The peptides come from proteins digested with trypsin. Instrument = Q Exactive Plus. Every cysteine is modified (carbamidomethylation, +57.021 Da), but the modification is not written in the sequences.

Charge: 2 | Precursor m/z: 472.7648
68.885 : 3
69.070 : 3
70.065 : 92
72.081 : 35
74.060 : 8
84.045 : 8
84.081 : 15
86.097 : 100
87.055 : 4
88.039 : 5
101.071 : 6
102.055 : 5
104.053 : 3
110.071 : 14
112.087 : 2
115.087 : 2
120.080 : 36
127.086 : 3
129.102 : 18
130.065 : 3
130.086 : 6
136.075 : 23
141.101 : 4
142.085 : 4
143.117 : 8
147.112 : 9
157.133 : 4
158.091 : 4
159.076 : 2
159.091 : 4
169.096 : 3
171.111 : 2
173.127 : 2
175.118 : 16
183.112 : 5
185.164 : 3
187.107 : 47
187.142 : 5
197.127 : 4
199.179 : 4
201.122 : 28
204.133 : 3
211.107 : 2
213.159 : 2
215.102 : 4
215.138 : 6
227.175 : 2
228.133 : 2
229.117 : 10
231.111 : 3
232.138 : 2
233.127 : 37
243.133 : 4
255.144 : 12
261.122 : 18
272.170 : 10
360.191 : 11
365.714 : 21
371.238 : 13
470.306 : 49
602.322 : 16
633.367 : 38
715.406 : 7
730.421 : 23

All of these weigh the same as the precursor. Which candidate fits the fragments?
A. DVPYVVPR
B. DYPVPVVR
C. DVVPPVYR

A
The number of matched b and y ions is 8 for A, 2 for B and 4 for C.

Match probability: 99%
Fragment annotation: 175.12 -> y1; 272.17 -> y2; 371.24 -> y3; 470.31 -> y4; 633.37 -> y5; 730.42 -> y6; 365.71 -> y6 2+; 215.10 -> b2; 158.09 -> y1-NH3; 255.14 -> y2-NH3; 88.04 -> a1; 187.11 -> a2; 197.13 -> internal VP; 233.13 -> internal PY-CO; 261.12 -> internal PY; 360.19 -> internal VPY; 70.07 -> Imm-P; 72.08 -> Imm-V; 112.09 -> Imm-R-NH3; 136.08 -> Imm-Y